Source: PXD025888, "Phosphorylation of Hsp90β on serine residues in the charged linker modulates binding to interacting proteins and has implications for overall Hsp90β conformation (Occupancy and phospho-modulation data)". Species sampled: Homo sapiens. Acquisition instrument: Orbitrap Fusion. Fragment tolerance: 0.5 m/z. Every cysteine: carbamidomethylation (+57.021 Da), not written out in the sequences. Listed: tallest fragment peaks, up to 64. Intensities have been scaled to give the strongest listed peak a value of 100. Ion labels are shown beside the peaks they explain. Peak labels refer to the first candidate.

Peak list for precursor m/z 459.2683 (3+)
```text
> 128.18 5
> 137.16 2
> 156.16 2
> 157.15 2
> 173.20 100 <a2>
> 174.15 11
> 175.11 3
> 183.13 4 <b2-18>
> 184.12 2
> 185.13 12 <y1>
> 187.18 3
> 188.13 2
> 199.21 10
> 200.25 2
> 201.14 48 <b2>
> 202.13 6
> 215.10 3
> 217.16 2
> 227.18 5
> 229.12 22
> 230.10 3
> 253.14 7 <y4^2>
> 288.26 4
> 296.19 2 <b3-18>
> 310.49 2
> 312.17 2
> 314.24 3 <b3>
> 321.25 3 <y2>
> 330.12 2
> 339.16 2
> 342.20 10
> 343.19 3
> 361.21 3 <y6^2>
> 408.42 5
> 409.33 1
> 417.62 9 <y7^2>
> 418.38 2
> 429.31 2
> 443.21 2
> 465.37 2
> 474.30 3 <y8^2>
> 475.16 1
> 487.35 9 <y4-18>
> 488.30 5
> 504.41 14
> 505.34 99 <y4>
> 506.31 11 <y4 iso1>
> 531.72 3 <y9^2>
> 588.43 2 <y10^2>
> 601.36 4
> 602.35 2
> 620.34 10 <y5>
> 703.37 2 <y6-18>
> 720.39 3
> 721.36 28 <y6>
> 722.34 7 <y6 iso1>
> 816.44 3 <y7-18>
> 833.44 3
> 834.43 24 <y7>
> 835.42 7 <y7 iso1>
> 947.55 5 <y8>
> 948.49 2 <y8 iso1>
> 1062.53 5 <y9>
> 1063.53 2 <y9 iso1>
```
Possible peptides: {"SLLDILTDPSK[Label:13C(6)15N(2)]R[Label:13C(6)15N(4)]": "99%"}
Modifications: a heavy SILAC label on K11 and a heavy SILAC label on R12; Precursor error: -0.5 ppm; Explained intensity: 73%; Bonds covered: 9 of 11; Protein's organism: Homo sapiens; Measured neutral mass: 1374.783 Da; Order taken from the database: S1-L2, P9-S10